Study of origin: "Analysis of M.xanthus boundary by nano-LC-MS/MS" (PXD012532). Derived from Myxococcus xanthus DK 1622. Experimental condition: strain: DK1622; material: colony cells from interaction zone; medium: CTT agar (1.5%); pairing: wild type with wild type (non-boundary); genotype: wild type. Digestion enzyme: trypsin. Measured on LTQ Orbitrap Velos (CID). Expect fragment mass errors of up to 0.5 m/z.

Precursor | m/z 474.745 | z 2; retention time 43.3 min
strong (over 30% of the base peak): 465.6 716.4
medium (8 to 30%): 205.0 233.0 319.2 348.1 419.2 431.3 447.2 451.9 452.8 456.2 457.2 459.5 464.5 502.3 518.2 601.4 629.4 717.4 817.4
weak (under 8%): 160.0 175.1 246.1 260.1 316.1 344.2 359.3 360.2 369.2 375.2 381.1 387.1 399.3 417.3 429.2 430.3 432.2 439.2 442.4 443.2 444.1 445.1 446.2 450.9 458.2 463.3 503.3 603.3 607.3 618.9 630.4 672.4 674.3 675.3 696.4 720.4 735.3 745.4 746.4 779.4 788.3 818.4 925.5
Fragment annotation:
* 205.0 = a2+
* 233.0 = b2+
* 260.1 = y2+
* 348.1 = b3+
* 419.2 = a4+
* 429.2 = b4-H2O+
* 431.3 = y4+
* 432.2 = y4+ isotope
* 447.2 = b4+
* 465.6 = precursor-H2O++
* 502.3 = y5+
* 503.3 = y5+ isotope
* 518.2 = b5+
* 601.4 = y6+
* 716.4 = y7+
* 717.4 = y7+ isotope
* 817.4 = y8+
* 818.4 = y8+ isotope
Best match: MTDVAGNIK [secure, 99%]
Formula: C39H69N11O14S; Cleavages seen: 6 of 8; Taxon: Myxococcus xanthus; Termini: one end was not made by the enzyme